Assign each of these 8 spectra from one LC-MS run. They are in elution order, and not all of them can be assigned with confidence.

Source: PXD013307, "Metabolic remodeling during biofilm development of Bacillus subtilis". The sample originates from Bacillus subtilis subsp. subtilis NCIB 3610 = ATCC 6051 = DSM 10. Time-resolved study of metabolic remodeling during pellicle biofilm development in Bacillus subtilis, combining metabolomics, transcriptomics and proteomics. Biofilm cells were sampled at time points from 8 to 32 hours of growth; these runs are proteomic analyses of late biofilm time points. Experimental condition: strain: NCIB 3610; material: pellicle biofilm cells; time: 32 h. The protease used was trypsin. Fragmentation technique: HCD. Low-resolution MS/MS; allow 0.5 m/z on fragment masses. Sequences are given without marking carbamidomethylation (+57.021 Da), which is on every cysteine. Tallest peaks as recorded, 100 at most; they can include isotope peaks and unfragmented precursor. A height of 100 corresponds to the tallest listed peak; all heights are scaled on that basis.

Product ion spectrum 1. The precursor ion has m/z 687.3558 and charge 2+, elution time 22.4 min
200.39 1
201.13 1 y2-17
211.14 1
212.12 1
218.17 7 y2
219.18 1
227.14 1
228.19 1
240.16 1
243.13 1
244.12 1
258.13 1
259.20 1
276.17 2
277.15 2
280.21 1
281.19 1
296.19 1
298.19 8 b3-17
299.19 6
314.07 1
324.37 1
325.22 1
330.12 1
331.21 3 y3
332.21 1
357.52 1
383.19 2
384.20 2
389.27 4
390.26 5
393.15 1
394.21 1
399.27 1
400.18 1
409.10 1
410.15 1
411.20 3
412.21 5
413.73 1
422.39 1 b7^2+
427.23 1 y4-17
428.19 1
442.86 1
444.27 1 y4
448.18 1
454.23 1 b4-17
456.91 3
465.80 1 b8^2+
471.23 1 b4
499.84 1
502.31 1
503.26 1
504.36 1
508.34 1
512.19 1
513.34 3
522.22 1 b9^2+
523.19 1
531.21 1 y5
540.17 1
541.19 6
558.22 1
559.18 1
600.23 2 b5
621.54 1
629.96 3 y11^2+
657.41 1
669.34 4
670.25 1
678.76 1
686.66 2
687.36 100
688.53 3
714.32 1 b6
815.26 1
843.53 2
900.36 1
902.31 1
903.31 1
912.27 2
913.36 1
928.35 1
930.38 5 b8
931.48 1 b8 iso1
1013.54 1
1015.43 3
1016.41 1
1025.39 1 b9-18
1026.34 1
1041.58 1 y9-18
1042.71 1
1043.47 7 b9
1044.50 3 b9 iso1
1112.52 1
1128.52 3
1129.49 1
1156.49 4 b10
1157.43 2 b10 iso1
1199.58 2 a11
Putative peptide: DAQRENESLLAK
Assignment confidence: confident, 99%

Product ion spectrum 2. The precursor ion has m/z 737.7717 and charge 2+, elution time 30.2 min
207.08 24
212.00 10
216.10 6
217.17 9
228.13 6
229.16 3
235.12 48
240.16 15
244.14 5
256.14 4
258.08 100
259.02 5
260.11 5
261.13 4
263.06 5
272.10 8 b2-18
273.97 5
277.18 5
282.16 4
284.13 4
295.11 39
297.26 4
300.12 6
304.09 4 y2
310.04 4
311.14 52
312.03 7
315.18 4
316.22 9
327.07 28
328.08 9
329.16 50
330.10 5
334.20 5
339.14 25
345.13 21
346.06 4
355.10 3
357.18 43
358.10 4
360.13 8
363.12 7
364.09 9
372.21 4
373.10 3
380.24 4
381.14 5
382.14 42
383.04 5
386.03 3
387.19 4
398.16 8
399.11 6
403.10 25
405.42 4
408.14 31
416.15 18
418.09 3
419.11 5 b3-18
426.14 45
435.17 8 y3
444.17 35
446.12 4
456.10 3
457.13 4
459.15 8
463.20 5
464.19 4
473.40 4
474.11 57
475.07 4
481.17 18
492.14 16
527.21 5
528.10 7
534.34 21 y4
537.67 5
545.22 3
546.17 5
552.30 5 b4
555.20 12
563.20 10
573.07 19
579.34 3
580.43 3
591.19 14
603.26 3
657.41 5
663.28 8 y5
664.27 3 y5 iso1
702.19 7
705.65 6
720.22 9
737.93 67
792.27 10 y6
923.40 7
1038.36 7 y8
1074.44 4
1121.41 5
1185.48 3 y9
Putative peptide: ECM[+15.9949]DMEEVMER
Assignment confidence: leaning, 70%
Other contenders: ECMDM[+15.9949]EEVMER, doubtful, 15%

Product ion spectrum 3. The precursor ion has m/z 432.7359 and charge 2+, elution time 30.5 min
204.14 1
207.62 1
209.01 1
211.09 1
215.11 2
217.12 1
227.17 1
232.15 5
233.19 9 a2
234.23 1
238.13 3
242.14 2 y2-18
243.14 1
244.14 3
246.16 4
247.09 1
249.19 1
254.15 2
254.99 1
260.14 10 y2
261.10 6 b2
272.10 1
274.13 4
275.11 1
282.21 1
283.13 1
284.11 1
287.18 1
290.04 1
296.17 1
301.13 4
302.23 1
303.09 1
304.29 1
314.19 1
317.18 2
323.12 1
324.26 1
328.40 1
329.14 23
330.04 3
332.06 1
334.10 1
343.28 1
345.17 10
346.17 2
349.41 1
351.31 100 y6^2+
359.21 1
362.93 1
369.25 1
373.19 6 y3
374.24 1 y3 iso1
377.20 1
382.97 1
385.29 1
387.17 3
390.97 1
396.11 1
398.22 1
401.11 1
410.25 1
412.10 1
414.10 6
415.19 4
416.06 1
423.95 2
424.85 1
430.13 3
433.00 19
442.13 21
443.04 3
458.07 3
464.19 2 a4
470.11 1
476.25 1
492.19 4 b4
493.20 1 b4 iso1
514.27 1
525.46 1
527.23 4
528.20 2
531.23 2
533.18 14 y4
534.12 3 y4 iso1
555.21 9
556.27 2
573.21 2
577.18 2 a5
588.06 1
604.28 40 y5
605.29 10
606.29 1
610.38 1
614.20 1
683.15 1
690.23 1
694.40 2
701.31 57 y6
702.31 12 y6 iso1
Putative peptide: YPACILK
Assignment confidence: confident, 99%

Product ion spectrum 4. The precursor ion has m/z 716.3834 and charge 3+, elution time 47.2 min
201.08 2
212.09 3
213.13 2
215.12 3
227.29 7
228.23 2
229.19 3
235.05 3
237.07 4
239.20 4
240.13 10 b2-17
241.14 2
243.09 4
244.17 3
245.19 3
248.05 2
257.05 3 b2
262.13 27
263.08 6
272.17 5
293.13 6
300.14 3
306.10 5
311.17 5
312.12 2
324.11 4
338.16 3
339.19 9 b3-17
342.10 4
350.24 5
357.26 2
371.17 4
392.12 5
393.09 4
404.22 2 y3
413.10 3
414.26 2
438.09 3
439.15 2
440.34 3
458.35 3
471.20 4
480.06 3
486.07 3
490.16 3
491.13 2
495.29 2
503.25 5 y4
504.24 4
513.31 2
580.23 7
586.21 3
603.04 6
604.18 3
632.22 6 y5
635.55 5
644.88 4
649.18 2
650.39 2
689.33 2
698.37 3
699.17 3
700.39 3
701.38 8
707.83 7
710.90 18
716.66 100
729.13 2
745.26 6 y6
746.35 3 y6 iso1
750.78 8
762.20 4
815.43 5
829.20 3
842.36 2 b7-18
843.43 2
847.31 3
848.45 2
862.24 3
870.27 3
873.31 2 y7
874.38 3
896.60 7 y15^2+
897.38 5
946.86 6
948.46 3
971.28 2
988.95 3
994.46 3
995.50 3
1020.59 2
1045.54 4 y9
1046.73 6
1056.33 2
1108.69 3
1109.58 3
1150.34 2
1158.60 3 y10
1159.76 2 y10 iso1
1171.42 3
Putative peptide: QQVYEVIELGDKLEVQTR
Assignment confidence: confident, 99%

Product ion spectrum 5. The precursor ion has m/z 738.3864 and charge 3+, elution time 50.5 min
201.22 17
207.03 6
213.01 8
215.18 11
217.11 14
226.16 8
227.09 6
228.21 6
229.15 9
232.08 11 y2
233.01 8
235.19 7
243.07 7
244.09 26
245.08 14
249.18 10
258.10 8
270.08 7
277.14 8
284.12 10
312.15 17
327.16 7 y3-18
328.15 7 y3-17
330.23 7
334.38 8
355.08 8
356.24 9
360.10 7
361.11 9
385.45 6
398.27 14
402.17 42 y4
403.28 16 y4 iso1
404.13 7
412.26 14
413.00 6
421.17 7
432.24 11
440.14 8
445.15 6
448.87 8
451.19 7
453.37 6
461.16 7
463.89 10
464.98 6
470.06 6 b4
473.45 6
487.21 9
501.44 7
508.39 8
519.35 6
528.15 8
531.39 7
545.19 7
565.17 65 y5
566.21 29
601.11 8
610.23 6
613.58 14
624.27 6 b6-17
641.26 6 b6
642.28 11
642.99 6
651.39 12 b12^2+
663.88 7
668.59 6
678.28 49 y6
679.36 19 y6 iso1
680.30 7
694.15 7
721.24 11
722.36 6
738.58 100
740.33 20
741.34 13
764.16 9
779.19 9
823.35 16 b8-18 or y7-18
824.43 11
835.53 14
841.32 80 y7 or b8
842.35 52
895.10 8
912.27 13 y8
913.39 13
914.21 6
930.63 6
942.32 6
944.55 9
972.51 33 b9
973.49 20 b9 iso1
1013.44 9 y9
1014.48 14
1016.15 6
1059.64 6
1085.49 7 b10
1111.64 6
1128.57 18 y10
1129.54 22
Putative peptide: EAIRNGVTMLDTAYIYGIGR
Assignment confidence: confident, 99%

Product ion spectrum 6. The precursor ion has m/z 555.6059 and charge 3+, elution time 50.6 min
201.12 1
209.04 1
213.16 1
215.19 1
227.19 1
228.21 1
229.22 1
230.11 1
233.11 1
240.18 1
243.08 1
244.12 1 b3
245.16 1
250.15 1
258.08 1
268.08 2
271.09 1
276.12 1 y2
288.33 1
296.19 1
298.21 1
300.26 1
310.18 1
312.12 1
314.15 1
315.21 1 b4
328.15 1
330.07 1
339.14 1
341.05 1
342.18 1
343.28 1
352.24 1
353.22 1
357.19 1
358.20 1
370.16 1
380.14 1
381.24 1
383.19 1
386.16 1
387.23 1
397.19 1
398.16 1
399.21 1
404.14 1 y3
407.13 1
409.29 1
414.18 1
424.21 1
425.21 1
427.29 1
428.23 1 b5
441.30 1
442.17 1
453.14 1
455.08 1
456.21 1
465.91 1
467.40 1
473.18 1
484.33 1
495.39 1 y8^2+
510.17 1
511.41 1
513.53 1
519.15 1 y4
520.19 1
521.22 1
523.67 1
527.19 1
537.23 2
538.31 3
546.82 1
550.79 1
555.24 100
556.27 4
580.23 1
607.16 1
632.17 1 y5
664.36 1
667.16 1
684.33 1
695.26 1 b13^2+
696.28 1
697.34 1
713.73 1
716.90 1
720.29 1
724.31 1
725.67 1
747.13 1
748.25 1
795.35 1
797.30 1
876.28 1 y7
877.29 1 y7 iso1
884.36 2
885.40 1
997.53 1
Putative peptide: GADALFTLEDIDQEK
Assignment confidence: fairly confident, 90%

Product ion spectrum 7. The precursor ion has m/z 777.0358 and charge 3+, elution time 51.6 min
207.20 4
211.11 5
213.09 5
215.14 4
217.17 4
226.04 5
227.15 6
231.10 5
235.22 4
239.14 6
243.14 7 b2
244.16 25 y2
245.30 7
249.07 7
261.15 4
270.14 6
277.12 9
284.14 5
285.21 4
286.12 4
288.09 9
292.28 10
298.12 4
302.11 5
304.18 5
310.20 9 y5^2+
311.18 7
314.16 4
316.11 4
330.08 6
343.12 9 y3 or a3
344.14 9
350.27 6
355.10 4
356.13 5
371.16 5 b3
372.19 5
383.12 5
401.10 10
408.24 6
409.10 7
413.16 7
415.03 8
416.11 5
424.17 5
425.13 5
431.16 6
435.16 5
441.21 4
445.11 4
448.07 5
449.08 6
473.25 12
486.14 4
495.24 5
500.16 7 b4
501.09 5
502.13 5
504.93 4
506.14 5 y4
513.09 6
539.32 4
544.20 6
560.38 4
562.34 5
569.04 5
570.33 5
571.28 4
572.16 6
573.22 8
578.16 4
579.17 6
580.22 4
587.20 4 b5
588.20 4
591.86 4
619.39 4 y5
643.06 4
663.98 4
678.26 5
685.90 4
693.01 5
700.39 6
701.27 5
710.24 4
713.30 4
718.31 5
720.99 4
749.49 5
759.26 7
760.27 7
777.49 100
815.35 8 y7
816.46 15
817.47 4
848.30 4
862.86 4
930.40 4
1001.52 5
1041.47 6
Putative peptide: NQQESMFEGDYANPVLYVPK
Assignment confidence: confident, 99%

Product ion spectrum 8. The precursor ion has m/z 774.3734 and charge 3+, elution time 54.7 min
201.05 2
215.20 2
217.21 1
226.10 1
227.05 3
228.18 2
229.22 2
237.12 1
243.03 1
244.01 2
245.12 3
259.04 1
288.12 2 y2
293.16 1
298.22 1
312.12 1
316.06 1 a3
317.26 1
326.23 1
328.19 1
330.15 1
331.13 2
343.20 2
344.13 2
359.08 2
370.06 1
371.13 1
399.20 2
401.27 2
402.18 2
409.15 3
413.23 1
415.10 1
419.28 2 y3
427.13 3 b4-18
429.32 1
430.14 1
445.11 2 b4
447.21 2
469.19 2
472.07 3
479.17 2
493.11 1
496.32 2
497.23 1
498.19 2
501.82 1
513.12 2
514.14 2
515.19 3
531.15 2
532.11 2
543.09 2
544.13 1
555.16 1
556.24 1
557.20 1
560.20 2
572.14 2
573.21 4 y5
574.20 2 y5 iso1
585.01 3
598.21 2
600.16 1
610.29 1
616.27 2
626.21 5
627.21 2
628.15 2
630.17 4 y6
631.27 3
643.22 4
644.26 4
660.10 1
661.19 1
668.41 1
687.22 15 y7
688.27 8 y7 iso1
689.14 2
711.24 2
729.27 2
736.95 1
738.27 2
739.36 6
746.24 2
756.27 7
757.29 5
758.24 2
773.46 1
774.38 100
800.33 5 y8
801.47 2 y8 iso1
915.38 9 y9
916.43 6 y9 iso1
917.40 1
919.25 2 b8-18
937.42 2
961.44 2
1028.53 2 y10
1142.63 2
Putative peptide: EDVTYEEAIENIDIGGPGMLR
Assignment confidence: confident, 99%